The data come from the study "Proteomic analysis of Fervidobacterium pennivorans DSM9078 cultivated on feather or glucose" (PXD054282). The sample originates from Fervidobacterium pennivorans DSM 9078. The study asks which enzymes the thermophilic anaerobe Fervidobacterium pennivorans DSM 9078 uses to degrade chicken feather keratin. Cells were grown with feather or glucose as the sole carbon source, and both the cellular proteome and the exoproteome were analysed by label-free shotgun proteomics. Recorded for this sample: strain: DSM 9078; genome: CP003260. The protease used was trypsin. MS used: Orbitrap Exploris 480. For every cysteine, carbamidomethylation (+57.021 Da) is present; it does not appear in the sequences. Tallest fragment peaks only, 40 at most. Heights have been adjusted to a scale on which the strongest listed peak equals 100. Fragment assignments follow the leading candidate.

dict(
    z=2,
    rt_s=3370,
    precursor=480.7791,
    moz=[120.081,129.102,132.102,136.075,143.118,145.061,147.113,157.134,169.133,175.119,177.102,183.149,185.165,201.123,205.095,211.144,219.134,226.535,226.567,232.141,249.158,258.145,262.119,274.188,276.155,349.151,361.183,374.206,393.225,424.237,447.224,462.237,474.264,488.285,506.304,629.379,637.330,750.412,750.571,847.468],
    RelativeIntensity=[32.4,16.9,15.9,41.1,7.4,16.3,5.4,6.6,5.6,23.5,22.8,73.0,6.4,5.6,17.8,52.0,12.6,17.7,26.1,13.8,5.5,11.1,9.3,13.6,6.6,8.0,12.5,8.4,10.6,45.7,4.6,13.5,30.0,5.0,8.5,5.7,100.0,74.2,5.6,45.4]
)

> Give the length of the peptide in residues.
8 residues long.

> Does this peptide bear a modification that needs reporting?
No reportable modification.

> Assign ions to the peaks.
y1 +R = 175.119, y2 +G = 232.141, y3 +E = 361.183, y4 +L = 474.264, y5 +Y = 637.330, y6 +L = 750.412, y7 +P = 847.468, y7++ = 424.237, b2 +IP = 211.144, a2 = 183.149, int. PLY = 374.206, imm. Y = 136.075

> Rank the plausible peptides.
IPLYLEGR
Confidence: 0.99

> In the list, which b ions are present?
b2.

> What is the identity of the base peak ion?
Ion y5 is the peak at m/z 637.330: the last 5 residues (YLEGR), charge 1+.

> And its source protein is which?
Glycosyltransferase (Ferpe_0179, H9U9Y7), residues 115 to 122.